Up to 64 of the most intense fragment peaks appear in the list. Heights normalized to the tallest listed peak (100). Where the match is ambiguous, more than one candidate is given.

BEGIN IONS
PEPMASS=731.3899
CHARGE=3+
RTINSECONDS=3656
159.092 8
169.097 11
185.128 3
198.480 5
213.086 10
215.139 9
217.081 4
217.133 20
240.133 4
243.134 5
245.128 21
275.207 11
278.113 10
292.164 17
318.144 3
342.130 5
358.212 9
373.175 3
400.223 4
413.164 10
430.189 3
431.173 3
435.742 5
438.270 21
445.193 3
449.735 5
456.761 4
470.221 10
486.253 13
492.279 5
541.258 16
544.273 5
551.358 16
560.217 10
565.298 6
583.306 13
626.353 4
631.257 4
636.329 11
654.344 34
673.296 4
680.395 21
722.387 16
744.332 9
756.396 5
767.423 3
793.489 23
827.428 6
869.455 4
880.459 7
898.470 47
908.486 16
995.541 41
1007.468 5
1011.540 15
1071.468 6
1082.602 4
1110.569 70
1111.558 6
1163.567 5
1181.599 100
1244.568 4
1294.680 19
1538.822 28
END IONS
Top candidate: APDEKIPFIADSDLEIYKK [almost certain]
Mods: none
Molecular formula: C101H158N22O32
Calculated mass: 2191.1413 Da
Error: +3.0 ppm
Matched intensity: 80%
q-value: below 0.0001
Neutral mass: 2191.148 Da
Annotated peaks:
y10: 1181.599
y9: 1110.569
b8: 898.470
y8: 995.541
b6: 654.344
y13: 1538.822
y6: 793.489
int PF: 245.128
y3: 438.270
y5: 680.395
int PF-CO: 217.133
y11: 1294.680
int YK: 292.164
y4: 551.358
b5: 541.258
b9: 1011.540
int PDEKI: 583.306
int DEKI: 486.253
b6-H2O: 636.329
y2: 275.207
b2: 169.097
int PDEK: 470.221
b4: 413.164
int PD: 213.086
int LE-CO: 215.139
int IPF: 358.212
b8-H2O: 880.459
int PDE: 342.130
int LE: 243.134
int PFIAD: 544.273
b8++: 449.735
b10: 1082.602
a6: 626.353
int DSDL: 431.173
int IA: 185.128
int SDLE: 445.193

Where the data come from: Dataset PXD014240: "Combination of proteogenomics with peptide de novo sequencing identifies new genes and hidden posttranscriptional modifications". Sample: Sordaria macrospora. Sample details: strain: R19027 (wild type); genotype: wild type; genome: PRJNA391581; material: mycelium; time: 7 days; medium: BMM liquid medium; method: trypsin digestion, pH 8. For digestion, trypsin was used.